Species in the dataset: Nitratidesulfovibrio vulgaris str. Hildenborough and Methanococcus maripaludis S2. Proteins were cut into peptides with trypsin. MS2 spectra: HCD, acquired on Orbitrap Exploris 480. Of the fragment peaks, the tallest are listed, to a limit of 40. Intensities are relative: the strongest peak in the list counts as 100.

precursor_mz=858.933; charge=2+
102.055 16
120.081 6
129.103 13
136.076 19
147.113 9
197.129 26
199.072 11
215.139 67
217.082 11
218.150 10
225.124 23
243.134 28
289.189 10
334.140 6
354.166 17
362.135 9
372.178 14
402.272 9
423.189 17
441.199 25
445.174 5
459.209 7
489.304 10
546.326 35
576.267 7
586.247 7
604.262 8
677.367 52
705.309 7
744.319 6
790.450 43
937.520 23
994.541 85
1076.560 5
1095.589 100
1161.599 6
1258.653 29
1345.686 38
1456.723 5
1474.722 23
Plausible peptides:
1) EIESYTGFIMGSLAAK	99%
Calculated mass: 1715.8440 Da
Share of listed intensity explained: 89%
Bond coverage: 14 of 15
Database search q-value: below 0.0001
Source protein: Heavy metal-binding domain-containing protein (MMP0025, Q6M192)
Protein positions: 13-28
Species: Methanococcus maripaludis
Precursor neutral mass: 1715.851 Da
Residues the ladder does not order: E1-I2
Peak annotations:
102.055 16 a1+
120.081 6 imm. F
129.103 13 y1-H2O+
136.076 19 imm. Y
147.113 9 y1+
197.129 26 unassigned
199.072 11 internal-ES-H2O
215.139 67 a2+
217.082 11 internal-ES
218.150 10 y2+
225.124 23 b2-H2O+
243.134 28 b2+
289.189 10 y3+
334.140 6 unassigned
354.166 17 b3-H2O+
362.135 9 unassigned
372.178 14 b3+
402.272 9 y4+
423.189 17 unassigned
441.199 25 b4-H2O+
445.174 5 unassigned
459.209 7 b4+
489.304 10 y5+
546.326 35 y6+
576.267 7 unassigned
586.247 7 unassigned
604.262 8 b5-H2O+
677.367 52 y7+
705.309 7 b6-H2O+
744.319 6 unassigned
790.450 43 y8+
937.520 23 y9+
994.541 85 y10+
1076.560 5 unassigned
1095.589 100 y11+
1161.599 6 unassigned
1258.653 29 y12+
1345.686 38 y13+
1456.723 5 y14-H2O+
1474.722 23 y14+